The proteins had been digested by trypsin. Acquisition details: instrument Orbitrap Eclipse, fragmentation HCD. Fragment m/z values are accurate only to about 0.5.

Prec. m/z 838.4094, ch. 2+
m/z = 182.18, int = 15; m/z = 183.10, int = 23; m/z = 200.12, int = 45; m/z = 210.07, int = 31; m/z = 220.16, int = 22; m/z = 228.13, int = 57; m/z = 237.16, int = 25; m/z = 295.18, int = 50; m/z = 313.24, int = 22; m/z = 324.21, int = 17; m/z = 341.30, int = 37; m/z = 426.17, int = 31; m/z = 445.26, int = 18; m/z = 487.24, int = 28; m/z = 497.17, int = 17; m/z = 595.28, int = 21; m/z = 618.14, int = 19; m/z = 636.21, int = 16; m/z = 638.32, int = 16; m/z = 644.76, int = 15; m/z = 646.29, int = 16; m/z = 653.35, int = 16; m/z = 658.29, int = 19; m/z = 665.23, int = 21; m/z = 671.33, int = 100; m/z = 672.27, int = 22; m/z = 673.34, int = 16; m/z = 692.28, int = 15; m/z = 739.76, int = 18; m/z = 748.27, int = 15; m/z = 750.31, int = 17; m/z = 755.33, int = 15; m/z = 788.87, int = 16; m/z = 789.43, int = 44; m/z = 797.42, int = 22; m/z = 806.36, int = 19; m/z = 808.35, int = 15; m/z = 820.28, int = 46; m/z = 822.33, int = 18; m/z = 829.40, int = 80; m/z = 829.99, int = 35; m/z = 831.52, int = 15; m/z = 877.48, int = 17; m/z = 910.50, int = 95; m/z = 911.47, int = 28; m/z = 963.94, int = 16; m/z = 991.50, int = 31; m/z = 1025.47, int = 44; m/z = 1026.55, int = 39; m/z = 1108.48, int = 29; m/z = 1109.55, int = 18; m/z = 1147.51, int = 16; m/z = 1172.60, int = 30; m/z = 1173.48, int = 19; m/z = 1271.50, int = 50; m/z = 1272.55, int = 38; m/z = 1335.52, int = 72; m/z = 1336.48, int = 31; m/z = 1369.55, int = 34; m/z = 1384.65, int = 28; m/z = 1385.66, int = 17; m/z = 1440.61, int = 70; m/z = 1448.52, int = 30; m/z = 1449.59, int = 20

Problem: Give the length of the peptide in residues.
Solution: It has 15 residues.

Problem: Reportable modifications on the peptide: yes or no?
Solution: Modified: yes (oxidation on M5).

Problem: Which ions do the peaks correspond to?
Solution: 445.26 -> y4, 671.33 -> y6 +PE, 910.50 -> y9 +APA, 1025.47 -> y10 +D, 1172.60 -> y11 +M[+15.9949], 1335.52 -> y12 +Y, 1448.52 -> y13 +I, 228.13 -> b2 +QV, 341.30 -> b3 +I, 653.35 -> y6-H2O, 210.07 -> b2-H2O, 324.21 -> b3-NH3, 487.24 -> b4-NH3, 748.27 -> b6-H2O, 1384.65 -> b13-H2O, 200.12 -> a2, 313.24 -> a3 or y3-H2O, 829.40 -> precursor-H2O 2+, 672.27 -> y6 iso1, 911.47 -> y9 iso1, 1173.48 -> y11 iso1, 1336.48 -> y12 iso1, 1385.66 -> b13-H2O iso1, 1449.59 -> y13 iso1

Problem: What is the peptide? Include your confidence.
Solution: QVIYM[+15.9949]DAPAPENGVR
Probability: 0.99

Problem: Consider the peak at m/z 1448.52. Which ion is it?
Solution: m/z 1448.52 represents y13, namely the last 13 residues (IYMDAPAPENGVR), charge 1+.

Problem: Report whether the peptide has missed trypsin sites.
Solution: Zero.

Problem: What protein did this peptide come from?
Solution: Laminin subunit alpha-1 (LAMA1, P25391), residues 1268 to 1282.

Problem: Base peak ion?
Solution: At m/z 671.33: y6, corresponding to the last 6 residues (PENGVR), charge 1+.